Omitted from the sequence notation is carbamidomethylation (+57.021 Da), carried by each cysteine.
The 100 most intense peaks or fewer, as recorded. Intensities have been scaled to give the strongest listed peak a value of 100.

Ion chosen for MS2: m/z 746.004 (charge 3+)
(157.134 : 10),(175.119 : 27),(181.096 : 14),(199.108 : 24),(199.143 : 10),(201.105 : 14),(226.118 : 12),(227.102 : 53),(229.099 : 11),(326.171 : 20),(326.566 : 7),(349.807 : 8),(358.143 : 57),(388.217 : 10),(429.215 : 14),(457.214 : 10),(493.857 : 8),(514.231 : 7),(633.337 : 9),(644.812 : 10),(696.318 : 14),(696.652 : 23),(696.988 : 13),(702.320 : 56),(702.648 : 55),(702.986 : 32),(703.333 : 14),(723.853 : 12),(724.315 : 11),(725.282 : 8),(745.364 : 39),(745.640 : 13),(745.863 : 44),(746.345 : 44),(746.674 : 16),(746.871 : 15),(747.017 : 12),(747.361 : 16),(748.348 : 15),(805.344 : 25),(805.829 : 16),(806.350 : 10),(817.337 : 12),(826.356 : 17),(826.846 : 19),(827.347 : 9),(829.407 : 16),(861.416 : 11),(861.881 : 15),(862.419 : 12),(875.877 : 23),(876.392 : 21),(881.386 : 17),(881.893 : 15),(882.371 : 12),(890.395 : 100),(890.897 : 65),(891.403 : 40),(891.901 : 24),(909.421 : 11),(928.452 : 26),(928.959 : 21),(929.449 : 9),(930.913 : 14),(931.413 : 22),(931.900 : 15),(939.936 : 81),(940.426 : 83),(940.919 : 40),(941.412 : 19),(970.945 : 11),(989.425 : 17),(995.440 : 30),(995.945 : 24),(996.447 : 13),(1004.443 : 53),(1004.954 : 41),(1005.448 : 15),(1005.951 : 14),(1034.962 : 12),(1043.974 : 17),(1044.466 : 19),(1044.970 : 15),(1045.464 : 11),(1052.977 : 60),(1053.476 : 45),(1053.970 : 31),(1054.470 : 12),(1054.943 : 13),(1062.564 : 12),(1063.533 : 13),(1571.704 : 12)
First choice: MPEVGIYNSSEVNAFATGPSK plus a potassium ion in place of a proton (+37.956 Da), site not determined, tentative, 40%
Neutral mass: 2234.990 Da
Matched peaks:
- 199.108: int PE-CO
- 201.105: a2+
- 227.102: int PE
- 229.099: b2+
- 326.171: int PEV
- 358.143: b3+
- 388.217: y4+
- 429.215: a4+
- 457.214: b4+
- 514.231: b5+
- 702.320: y20+++
- 702.648: y20+++ isotope
- 702.986: y20+++ 2nd isotope
- 805.344: y15++
- 861.881: y16++
- 881.386: y17-H2O++
- 881.893: y17-H2O++ isotope
- 890.395: y17++
- 890.897: y17++ isotope
- 891.403: y17++ 2nd isotope
- 891.901: y17++ 3rd isotope
- 931.413: y18-NH3++
- 939.936: y18++
- 995.440: y19-H2O++
- 995.945: y19-H2O++ isotope
- 996.447: y19-H2O++ 2nd isotope
- 1004.443: y19++
- 1043.974: y20-H2O++
- 1044.466: y20-H2O++ isotope
- 1044.970: y20-H2O++ 2nd isotope
- 1045.464: y20-H2O++ 3rd isotope
- 1052.977: y20++
- 1053.476: y20++ isotope
- 1053.970: y20++ 2nd isotope
- 1054.470: y20++ 3rd isotope

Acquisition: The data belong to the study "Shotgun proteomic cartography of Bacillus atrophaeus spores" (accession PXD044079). The sample was sourced from Bacillus atrophaeus ATCC 9372. The digesting enzyme was trypsin. Which instrument? Q Exactive HF.